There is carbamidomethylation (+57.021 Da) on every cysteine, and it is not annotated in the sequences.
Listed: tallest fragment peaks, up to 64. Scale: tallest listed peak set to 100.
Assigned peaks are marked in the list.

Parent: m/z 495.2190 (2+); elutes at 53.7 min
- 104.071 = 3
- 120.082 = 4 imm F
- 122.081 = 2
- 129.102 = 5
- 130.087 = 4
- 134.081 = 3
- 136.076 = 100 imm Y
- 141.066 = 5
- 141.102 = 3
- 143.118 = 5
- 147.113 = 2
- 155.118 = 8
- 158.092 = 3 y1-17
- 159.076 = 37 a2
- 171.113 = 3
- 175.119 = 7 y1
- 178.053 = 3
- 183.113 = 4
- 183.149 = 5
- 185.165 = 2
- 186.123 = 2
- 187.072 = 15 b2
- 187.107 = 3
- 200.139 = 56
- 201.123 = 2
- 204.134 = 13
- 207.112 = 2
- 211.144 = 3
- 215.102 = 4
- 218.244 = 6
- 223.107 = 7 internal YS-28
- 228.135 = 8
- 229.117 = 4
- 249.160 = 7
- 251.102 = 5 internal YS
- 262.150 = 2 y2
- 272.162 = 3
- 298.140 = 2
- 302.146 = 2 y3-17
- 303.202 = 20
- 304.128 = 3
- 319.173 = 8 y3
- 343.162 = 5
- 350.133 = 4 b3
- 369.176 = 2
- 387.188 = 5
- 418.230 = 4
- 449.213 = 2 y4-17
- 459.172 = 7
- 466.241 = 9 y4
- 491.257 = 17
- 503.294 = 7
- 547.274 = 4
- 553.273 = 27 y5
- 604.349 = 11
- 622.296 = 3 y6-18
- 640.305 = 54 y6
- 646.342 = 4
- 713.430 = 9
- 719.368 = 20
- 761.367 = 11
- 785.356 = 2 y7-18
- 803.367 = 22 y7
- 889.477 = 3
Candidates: {"DAYSSFGSR": 0.99}
Mods: none
Theoretical neutral mass: 988.4250 Da
Precursor error: -1.6 ppm
Share of listed intensity explained: 51%
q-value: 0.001
Measured neutral mass: 988.423 Da
Another precursor seems to contribute: TGIDLGTTGR (2+, m/z 495.77): 272.162 [b3], 387.188 [b4], 491.257 [y5], 719.368 [y7], 889.477 [y9]

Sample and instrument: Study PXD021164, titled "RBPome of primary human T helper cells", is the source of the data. Species of origin: Homo sapiens. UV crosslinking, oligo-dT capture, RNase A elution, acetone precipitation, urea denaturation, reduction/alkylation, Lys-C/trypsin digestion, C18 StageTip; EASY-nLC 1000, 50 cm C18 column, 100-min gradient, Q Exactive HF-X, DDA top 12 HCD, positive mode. Experimental condition: material: CD4+ T helper cells (TH0 culture); treatment: UV crosslinking; extract: oligo-dT RNA interactome capture eluate, RNase treated. Digestion protease: trypsin. Tandem mass spectra were obtained by HCD.